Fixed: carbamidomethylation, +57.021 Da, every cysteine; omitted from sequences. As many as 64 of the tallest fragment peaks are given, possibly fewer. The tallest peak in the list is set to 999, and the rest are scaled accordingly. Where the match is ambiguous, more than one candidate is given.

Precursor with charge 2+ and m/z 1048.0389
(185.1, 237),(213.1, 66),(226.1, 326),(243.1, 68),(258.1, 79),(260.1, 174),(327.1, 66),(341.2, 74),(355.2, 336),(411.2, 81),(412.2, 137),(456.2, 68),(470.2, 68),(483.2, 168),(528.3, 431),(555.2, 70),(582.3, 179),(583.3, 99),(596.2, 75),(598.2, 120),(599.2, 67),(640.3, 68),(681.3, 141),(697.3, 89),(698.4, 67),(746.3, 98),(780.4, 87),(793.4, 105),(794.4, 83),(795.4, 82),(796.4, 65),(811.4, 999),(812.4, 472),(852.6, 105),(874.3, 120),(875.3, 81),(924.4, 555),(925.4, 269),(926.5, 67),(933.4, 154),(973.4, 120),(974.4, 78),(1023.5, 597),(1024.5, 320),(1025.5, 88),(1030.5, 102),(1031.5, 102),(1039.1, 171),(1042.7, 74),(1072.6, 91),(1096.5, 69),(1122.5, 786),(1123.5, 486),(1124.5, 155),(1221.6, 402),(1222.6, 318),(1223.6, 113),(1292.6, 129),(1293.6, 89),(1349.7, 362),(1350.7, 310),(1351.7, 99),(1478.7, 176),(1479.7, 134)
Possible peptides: {"IYDPQEGAVVVLPADSQQR[+10.0083]": "high, 99%"}
Modifications: a heavy SILAC label on R19
Protein match: Testis-expressed protein 10 (TEX10, Q9NXF1)
Residues: 599-617
Taxon: Homo sapiens
Precursor neutral mass: 2094.063 Da
Stretches of unproven order: I1-D3, P4-Q5, P13-D15, S16-Q18
Annotation:
(185.1, 237) "y1",(213.1, 66) "n/a",(226.1, 326) "n/a",(243.1, 68) "n/a",(258.1, 79) "n/a",(260.1, 174) "n/a",(327.1, 66) "n/a",(341.2, 74) "n/a",(355.2, 336) "n/a",(411.2, 81) "n/a",(412.2, 137) "n/a",(456.2, 68) "n/a",(470.2, 68) "n/a",(483.2, 168) "n/a",(528.3, 431) "y4",(555.2, 70) "n/a",(582.3, 179) "n/a",(583.3, 99) "n/a",(596.2, 75) "n/a",(598.2, 120) "n/a",(599.2, 67) "n/a",(640.3, 68) "n/a",(681.3, 141) "n/a",(697.3, 89) "y6-NH3",(698.4, 67) "n/a",(746.3, 98) "b6",(780.4, 87) "n/a",(793.4, 105) "y7-H2O",(794.4, 83) "n/a",(795.4, 82) "n/a",(796.4, 65) "n/a",(811.4, 999) "y7",(812.4, 472) "y7+i",(852.6, 105) "y16^2",(874.3, 120) "b8",(875.3, 81) "b8+i",(924.4, 555) "y8",(925.4, 269) "y8+i",(926.5, 67) "n/a",(933.4, 154) "n/a",(973.4, 120) "b9",(974.4, 78) "b9+i",(1023.5, 597) "y9",(1024.5, 320) "y9+i",(1025.5, 88) "n/a",(1030.5, 102) "n/a",(1031.5, 102) "n/a",(1039.1, 171) "precursor-H2O^2",(1042.7, 74) "n/a",(1072.6, 91) "b10",(1096.5, 69) "n/a",(1122.5, 786) "y10",(1123.5, 486) "y10+i",(1124.5, 155) "n/a",(1221.6, 402) "y11",(1222.6, 318) "y11+i",(1223.6, 113) "n/a",(1292.6, 129) "y12",(1293.6, 89) "y12+i",(1349.7, 362) "y13",(1350.7, 310) "y13+i",(1351.7, 99) "n/a",(1478.7, 176) "y14",(1479.7, 134) "y14+i"

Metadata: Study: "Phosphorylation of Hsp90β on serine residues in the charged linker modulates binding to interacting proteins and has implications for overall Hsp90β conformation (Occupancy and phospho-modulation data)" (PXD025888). The sample originates from Homo sapiens. Acquisition was done on Orbitrap Fusion. Expect fragment mass errors of up to 0.5 m/z.